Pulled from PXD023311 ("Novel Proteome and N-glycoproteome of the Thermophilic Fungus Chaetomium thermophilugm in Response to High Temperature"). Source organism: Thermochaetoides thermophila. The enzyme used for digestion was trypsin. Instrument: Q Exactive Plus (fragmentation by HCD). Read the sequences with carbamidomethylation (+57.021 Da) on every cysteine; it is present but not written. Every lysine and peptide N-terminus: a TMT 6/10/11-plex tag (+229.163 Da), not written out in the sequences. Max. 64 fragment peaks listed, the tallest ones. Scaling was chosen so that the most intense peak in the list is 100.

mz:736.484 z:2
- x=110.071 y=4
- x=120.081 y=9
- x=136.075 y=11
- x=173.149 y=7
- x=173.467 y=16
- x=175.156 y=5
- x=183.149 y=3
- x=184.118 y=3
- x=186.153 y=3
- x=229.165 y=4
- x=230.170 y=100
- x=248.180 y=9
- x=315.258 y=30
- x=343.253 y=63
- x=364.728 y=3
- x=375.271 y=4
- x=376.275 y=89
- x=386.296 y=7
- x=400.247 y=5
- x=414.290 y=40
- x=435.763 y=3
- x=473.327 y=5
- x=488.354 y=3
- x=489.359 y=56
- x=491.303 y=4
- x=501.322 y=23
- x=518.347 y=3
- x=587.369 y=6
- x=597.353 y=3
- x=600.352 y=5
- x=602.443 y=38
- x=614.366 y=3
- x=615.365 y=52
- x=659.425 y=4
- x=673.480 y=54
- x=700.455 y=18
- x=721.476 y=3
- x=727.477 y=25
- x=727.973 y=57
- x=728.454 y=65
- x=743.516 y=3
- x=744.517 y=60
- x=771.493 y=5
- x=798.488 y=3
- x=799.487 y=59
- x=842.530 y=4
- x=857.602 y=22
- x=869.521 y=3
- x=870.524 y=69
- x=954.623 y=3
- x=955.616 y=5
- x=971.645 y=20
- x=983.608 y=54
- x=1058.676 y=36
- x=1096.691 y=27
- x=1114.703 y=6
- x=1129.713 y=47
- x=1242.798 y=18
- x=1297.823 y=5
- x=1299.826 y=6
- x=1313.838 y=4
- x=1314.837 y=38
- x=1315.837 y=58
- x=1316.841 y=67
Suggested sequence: LASNLAALLK
Confidence in the match: 99%
PTMs: only the fixed ones
Elemental formula: C62[13C]8H124N14[15N]2O17
Monoisotopic mass: 1470.9539 Da
Backbone bonds with an ion: 9 of 9
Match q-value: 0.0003
From protein: Peptidase S33 tripeptidyl aminopeptidase-like C-terminal domain-containing protein (CTHT_0019240, G0S310)
Taxon: Chaetomium thermophilum
Assigned peaks: 230.170: tag ion, 315.258: a1, 343.253: b1, 376.275: y1, 386.296: a2, 414.290: b2, 473.327: a3, 489.359: y2, 501.322: b3, 587.369: a4, 597.353: b4-18, 602.443: y3, 615.365: b4, 673.480: y4, 700.455: a5, 727.477: precursor-18(2+), 727.973: precursor-17(2+), 728.454: b5, 744.517: y5, 771.493: a6, 799.487: b6, 842.530: a7, 857.602: y6, 870.524: b7, 954.623: y7-17, 955.616: a8, 971.645: y7, 983.608: b8, 1058.676: y8, 1096.691: b9, 1129.713: y9